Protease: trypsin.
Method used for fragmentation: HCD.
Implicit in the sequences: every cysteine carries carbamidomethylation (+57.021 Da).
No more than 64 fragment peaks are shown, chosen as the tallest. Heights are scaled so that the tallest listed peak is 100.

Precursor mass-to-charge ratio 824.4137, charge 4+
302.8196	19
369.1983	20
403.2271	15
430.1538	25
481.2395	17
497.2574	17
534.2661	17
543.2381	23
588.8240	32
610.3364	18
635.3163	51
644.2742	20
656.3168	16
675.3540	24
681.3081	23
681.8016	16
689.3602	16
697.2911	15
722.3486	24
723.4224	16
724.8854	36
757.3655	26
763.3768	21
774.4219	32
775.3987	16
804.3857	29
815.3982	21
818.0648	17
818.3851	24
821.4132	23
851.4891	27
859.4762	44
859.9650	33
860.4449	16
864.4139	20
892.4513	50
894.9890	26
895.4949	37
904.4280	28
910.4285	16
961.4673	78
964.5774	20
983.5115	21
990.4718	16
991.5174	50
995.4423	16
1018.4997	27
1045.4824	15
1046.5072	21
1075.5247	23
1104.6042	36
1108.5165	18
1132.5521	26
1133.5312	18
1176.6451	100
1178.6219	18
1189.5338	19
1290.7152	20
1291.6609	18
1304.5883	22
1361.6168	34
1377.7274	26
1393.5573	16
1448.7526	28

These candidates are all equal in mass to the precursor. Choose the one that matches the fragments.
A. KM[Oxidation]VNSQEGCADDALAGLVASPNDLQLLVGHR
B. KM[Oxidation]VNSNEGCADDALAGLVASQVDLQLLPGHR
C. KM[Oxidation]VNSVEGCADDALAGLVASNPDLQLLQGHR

The answer is C. Matched fragment ions of the b and y series: 2 for A, 1 for B and 21 for C.

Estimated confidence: 99%
Annotation:
- 1176.6451: y10+
- 859.4762: y16++
- 895.4949: y17++ iso1
- 724.8854: y13++
- 588.8240: y10++
- 774.4219: y14++
- 804.3857: b7+
- 1448.7526: y13+
- 851.4891: y7+
- 1377.7274: y12+
- 894.9890: y17++
- 675.3540: b6+
- 1290.7152: y11+
- 369.1983: y3+
- 964.5774: y8+
- 1108.5165: b22++
- 610.3364: y5+
- 497.2574: y4+
- 1393.5573: b13+
- 723.4224: y6+
- 689.3602: y12++
- 697.2911: b13++